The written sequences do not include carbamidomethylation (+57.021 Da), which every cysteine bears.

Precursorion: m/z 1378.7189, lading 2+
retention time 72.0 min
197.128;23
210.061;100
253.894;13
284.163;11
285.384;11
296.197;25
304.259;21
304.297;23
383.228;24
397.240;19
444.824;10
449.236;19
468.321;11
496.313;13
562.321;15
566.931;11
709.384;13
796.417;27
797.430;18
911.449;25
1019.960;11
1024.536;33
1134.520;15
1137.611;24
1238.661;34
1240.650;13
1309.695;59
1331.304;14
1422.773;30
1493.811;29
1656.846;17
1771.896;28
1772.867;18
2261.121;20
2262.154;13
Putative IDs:
* LSPVVSSTDVDYAIATLLDSFISSQK [99%]
Elemental formula: C123H198N28O43
Monoisotopic mass: 2755.4168 Da
Error: +2.4 ppm
Matched intensity: 58%
Backbone bonds with an ion: 14 of 25
From protein: DNA replication licensing factor MCM2 (TGGT1_214970, S7W5U3)
Position in protein: 899-924
Protein's organism: Toxoplasma gondii
Order taken from the database: L1-V4, S6-V10, D11-Y12, S23-K26
Peak labels: 197.128 internal PV, 296.197 internal PVV, 383.228 internal SPVV, 397.240 b4, 449.236 y4, 496.313 b5, 562.321 y5, 709.384 y6, 796.417 y7, 911.449 y8, 1024.536 y9, 1137.611 y10, 1238.661 y11, 1309.695 y12, 1422.773 y13, 1493.811 y14, 1771.896 y16, 2261.121 y21

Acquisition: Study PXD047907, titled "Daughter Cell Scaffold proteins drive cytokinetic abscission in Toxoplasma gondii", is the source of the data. The sample material stems from Toxoplasma gondii GT1. Recorded for this sample: material: tachyzoites. Protease used: trypsin. Tandem mass spectra were obtained on Q Exactive.